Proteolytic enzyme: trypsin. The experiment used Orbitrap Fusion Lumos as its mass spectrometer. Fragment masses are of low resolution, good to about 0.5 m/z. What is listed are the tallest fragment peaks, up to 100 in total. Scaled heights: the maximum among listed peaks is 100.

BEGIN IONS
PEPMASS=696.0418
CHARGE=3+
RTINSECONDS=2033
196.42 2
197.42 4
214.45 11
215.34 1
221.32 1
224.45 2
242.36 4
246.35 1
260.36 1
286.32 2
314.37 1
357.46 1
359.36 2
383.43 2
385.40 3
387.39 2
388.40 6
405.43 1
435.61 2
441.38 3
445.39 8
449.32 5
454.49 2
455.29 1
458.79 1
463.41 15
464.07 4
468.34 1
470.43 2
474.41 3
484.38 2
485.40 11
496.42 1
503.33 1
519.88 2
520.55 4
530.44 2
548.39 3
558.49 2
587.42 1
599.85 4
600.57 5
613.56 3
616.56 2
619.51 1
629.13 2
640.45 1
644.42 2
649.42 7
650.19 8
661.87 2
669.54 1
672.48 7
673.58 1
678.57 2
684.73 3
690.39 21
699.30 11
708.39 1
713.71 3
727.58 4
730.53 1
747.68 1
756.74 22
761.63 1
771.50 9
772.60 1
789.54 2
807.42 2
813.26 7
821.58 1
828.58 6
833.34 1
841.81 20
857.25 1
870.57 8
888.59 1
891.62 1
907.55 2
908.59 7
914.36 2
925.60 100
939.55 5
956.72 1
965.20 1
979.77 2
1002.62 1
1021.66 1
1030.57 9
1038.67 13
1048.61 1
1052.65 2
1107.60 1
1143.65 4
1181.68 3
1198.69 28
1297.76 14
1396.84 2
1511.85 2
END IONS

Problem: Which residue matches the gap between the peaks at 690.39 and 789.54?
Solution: For a gap of 99.15, the match is valine (V), with residue mass 99.07.

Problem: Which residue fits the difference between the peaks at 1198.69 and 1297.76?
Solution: That is a gap of 99.07, so it matches valine (V) (residue mass 99.07).

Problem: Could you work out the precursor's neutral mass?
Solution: It is 2085.104 Da, since (m/z − 1.00728) × 3 gives that value.

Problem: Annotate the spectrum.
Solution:
| m/z | ion |
|---|---|
| 242.36 | b2 |
| 388.40 | y3 |
| 463.41 | y8(2+) |
| 485.40 | y4 |
| 519.88 | y9(2+) |
| 599.85 | y10(2+) |
| 613.56 | y5 |
| 649.42 | y11(2+) |
| 672.48 | b6-H2O |
| 673.58 | b6-H2O 13C |
| 690.39 | b6 |
| 699.30 | y12(2+) |
| 727.58 | y6 |
| 756.74 | y13(2+) |
| 771.50 | b7-H2O |
| 772.60 | b7-H2O 13C |
| 789.54 | b7 |
| 813.26 | y14(2+) |
| 828.58 | y7 |
| 841.81 | y15(2+) |
| 870.57 | b8-H2O |
| 907.55 | y8-H2O |
| 908.59 | y8-NH3 |
| 925.60 | y8 |
| 1030.57 | b9-H2O |
| 1038.67 | y9 |
| 1048.61 | b9 |
| 1143.65 | b10-H2O |
| 1181.68 | y10-NH3 |
| 1198.69 | y10 |
| 1297.76 | y11 |
| 1396.84 | y12 |

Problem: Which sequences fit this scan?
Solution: QIYGLDVVC(cam)IPTNKPVNR, very strong